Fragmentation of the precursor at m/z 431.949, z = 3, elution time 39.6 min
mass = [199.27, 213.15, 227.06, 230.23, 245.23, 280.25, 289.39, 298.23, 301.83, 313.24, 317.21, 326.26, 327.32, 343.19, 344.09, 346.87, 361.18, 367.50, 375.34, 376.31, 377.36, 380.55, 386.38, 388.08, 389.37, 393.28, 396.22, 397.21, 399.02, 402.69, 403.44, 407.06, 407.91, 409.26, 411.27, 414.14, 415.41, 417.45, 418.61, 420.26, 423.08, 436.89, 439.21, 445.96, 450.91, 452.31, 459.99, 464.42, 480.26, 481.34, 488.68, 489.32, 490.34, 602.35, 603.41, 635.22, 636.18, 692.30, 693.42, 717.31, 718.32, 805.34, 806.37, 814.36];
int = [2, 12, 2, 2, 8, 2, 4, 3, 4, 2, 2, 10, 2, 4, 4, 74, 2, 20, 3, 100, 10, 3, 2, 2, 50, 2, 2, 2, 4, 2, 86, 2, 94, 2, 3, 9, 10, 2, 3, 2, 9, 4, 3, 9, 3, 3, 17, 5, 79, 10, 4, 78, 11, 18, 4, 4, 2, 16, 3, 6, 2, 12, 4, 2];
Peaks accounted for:
* 376.31 = y1 +K(+229.16)
* 489.32 = y2 +I
* 245.23 = y2 2+
* 602.35 = y3 +I
* 717.31 = y4 +D
* 407.91 = y5 2+ +P
* 464.42 = y6 2+ +I
* 480.26 = b2 +(+229.16)-HI
* 692.30 = b4 +PD
* 346.87 = b4 2+
* 805.34 = b5 +I
* 403.44 = b5 2+
* 459.99 = b6 2+ +I
* 452.31 = a2
* 377.36 = y1 iso1
* 481.34 = b2 iso1
* 490.34 = y2 iso1
* 603.41 = y3 iso1
* 693.42 = b4 iso1
* 718.32 = y4 iso1
* 806.37 = b5 iso1
Sequence: (+229.16)-HIPDIIK(+229.16) (very strong)
PTMs: a TMT 6/10/11-plex tag on the N-terminus and a TMT 6/10/11-plex tag on K7 | Chemical formula: C55[13C]8H106N12[15N]2O14 | Monoisotopic mass: 1292.8222 Da | Explained intensity: 74% | Bond coverage: 6 of 6 | From protein: Pyruvate carboxylase, mitochondrial (PC, P11498) | Residues: 98-104 | Species: Homo sapiens

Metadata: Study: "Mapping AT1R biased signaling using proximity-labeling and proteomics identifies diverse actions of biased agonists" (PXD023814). Species sampled: Homo sapiens. Recorded for this sample: material: cells (streptavidin-enriched proximity-labeled proteins); genotype: doxycycline-inducible AT1R-APEX overexpression; extract: biotin-streptavidin enrichment; method: TMT multiplexed labeling, Orbitrap. The protease used was trypsin. Fragmentation was carried out by CID. The fragment scans are low resolution (about ±0.5 m/z).